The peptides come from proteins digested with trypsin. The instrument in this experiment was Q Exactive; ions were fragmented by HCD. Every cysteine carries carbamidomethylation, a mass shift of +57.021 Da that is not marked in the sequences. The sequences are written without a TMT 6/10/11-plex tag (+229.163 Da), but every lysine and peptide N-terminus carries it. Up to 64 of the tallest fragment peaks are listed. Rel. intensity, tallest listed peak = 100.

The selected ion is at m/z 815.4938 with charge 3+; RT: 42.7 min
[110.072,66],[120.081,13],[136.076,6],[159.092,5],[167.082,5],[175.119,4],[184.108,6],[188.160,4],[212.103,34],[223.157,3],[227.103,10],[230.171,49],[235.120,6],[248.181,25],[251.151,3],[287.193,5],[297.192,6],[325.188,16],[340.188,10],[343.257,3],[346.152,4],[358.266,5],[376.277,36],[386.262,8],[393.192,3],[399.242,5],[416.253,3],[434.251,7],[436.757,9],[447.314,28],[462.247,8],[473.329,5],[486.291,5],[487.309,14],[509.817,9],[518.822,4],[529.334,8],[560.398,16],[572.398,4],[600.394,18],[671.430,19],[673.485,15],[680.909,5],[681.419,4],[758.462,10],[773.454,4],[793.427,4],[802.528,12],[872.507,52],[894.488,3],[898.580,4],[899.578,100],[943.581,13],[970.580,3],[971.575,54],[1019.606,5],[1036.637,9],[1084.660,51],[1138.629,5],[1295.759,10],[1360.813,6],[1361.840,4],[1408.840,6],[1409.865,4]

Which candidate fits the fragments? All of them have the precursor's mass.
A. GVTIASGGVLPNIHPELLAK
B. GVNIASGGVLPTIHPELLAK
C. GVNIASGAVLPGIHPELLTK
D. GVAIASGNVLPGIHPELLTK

Option A: GVTIASGGVLPNIHPELLAK. Tally of matched b and y ions: 22 for A, 13 for B, 3 for C and 3 for D.

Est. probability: 0.99
Annotation: y1 = 376.277 | y2 = 447.314 | y3 = 560.398 | y4 = 673.485 | y5 = 802.528 | y6 = 899.578 | y7 = 1036.637 | y7^2 = 518.822 | y10 = 1360.813 | y10^2 = 680.909 | b1 = 287.193 | b2 = 386.262 | b3 = 487.309 | b4 = 600.394 | b5 = 671.430 | b6 = 758.462 | b8 = 872.507 | b9 = 971.575 | b10 = 1084.660 | b12 = 1295.759 | b13 = 1408.840 | b14^2 = 773.454 | y7-NH3 = 1019.606 | y7-H2O^2 = 509.817 | y17-H2O^2 = 970.580 | a2 = 358.266 | a4 = 572.398 | a9 = 943.581 | internal PN-CO = 184.108 | internal PN = 212.103 | internal IH-CO = 223.157 | internal PE = 227.103 | internal HP = 235.120 | internal IH = 251.151 | internal LPN = 325.188 | internal PEL = 340.188 | internal PNIH = 462.247 | Imm-H = 110.072 | cleaved tag = 230.171